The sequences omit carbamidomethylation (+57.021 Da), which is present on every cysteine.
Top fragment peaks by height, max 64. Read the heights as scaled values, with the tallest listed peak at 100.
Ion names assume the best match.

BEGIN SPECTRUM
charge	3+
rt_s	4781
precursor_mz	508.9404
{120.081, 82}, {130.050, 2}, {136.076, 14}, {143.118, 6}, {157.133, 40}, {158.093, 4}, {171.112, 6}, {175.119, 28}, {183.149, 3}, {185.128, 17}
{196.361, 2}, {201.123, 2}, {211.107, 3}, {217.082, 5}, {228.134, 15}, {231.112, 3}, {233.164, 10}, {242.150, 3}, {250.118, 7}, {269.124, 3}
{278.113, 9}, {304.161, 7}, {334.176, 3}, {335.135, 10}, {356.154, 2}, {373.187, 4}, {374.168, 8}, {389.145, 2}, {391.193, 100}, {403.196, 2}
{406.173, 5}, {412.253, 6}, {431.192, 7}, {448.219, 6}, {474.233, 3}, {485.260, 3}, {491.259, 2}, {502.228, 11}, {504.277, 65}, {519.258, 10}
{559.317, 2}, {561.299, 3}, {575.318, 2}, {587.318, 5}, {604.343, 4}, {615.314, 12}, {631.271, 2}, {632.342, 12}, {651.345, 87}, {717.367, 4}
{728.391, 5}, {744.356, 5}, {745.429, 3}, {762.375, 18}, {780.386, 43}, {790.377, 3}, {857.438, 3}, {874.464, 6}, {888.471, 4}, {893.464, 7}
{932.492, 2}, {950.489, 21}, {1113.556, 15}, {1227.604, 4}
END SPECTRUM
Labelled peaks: y1+ +R at 175.119, y2+ +E at 304.161, y3+ +S at 391.193, y4+ +L at 504.277, y5+ +F at 651.345, y6+ +E at 780.386, y7+ +L at 893.464, y8+ +G at 950.489, y9+ +Y at 1113.556, y10+ +N at 1227.604, y12+++ +II at 485.260, b2+ +AI at 185.128, b4+ +IN at 412.253, b5+ +Y at 575.318, b6+ +G at 632.342, b7+ +L at 745.429, b8+ +E at 874.464, y1-NH3+ at 158.093, y3-H2O+ at 373.187, y3-NH3+ at 374.168, y6-H2O+ at 762.375, b6-NH3+ at 615.314, b7-NH3+ at 728.391, b8-NH3+ at 857.438, a2+ at 157.133, a6+ at 604.343, int(GL-CO) at 143.118, int(GL) at 171.112, int(LS) at 201.123, int(SE) at 217.082, int(IN) at 228.134, int(NY-CO) at 250.118, int(NY) at 278.113, int(YGL) at 334.176, int(NYG) at 335.135, int(INYG) at 448.219, F immonium at 120.081, Y immonium at 136.076
Candidate: AIINYGLEFLSER (prob. 0.99)
Mass error: +0.6 ppm; Explained intensity: 87%; Bond coverage: 12 of 12; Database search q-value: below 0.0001; From protein: serine--tRNA ligase (SMACR_07013, A0A8S8ZA81); Taxon: Sordaria macrospora; Observed mass: 1523.799 Da; Specificity: one end was not made by the enzyme

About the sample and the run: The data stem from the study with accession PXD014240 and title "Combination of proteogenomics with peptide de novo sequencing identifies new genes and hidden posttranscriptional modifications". Origin (species): Sordaria macrospora. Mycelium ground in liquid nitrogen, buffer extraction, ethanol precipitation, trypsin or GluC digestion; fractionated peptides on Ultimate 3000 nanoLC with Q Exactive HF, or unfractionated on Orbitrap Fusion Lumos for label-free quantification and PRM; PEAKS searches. Proteolytic enzyme: trypsin.